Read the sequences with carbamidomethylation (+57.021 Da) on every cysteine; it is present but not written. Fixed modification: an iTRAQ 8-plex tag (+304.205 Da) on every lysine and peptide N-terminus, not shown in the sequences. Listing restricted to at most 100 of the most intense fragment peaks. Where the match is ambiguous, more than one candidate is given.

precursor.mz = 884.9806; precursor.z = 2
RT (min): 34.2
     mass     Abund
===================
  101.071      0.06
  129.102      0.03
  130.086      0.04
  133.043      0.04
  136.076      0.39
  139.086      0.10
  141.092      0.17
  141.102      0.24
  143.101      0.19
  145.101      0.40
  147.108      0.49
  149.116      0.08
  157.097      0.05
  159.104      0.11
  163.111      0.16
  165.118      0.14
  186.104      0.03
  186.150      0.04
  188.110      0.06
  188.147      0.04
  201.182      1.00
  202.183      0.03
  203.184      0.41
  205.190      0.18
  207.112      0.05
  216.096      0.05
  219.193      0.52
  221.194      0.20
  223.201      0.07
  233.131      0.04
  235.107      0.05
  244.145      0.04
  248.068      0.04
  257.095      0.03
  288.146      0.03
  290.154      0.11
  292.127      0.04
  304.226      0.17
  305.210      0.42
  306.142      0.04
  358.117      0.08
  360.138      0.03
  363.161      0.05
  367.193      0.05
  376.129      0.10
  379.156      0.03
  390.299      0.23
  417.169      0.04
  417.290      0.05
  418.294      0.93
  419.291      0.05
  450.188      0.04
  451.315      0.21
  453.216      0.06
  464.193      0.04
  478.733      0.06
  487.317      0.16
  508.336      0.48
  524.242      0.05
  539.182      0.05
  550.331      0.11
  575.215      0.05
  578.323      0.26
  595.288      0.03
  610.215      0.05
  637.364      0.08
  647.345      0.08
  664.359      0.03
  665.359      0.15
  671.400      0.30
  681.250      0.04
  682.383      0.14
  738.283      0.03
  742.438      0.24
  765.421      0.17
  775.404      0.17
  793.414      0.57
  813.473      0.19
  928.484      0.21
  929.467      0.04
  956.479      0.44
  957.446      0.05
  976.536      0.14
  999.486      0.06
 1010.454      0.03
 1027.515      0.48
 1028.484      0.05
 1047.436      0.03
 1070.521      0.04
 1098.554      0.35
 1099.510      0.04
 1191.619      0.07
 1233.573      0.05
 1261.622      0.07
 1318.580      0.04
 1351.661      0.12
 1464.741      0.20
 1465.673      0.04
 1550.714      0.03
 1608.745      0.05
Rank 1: ICSQYAAYGK, probability 99%
Share of listed intensity explained: 51%
Bond coverage: 9 of 9
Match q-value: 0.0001
Neutral mass: 1767.947 Da
Residues whose order the peaks leave open: none
Matched peaks:
- y(1), 451.315
- y(2), 508.336
- y(3), 671.400
- y(4), 742.438
- y(5), 813.473
- y(6), 976.536
- y(8), 1191.619
- y(9), 1351.661
- b(1), 418.294
- b(2), 578.323
- b(3), 665.359
- b(4), 793.414
- b(5), 956.479
- b(6), 1027.515
- b(7), 1098.554
- b(8), 1261.622
- b(3)-H2O, 647.345
- b(4)-H2O, 775.404
- a(1), 390.299
- a(2), 550.331
- a(3), 637.364
- a(4), 765.421
- a(5), 928.484
- internal-YA-CO, 207.112
- internal-SQ, 216.096
- internal-YA, 235.107
- internal-CS, 248.068
- internal-QY, 292.127
- internal-YAA, 306.142
- internal-CSQ-H2O, 358.117
- internal-CSQ, 376.129
- imm. Q, 101.071
- imm. C(cam), 133.043
- imm. Y, 136.076
- intact tag, 305.210

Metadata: In terms of species, the sample is from Capra hircus. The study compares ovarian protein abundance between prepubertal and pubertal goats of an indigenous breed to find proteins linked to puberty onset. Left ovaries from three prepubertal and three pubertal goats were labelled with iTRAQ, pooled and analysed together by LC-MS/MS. Experimental condition: strain: Anhui white goat; material: ovary; itraq mix: prepubertal and pubertal ovaries. enzyme=trypsin. Instrument used: Q Exactive HF.